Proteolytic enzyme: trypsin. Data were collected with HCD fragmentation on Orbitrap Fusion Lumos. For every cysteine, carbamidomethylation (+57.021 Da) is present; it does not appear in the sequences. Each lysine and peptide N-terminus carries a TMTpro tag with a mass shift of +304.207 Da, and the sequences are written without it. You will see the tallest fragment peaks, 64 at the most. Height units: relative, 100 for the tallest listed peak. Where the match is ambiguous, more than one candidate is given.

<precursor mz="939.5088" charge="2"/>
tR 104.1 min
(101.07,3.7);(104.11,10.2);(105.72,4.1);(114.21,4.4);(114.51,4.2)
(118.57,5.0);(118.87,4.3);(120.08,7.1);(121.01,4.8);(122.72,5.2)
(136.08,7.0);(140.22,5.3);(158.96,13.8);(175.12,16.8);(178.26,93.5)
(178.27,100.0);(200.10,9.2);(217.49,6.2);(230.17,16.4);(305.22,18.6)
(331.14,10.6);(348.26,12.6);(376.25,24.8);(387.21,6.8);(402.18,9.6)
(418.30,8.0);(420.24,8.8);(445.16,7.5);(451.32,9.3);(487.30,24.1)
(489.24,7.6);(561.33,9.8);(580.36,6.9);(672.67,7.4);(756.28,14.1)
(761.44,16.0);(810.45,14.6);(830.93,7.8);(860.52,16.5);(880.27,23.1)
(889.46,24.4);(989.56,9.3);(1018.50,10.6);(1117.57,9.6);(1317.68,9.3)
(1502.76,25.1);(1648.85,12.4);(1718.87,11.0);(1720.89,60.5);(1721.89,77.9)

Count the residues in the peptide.
14 amino acid residues.

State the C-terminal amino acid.
The residue is arginine (R).

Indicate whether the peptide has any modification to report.
No, none to report.

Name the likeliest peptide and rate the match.
AGQSLVECLEQALR
Reliability: 99%
Other candidates: n/a

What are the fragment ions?
- y13, 1502.76
- b1, 376.25
- y7, 889.46
- y4, 487.30
- tag ion, 305.22
- y1, 175.12
- b6, 860.52
- b5, 761.44
- a1, 348.26
- y8, 1018.50
- b3, 561.33
- y9, 1117.57
- y11, 1317.68
- b7, 989.56
- immonium Q, 101.07

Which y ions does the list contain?
y1, y4, y7, y8, y9, y11 and y13.

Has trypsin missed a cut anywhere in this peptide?
Missed cleavages: none.

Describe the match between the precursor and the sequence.
Calculation gives m/z 939.5073, hence an error of +1.5 ppm.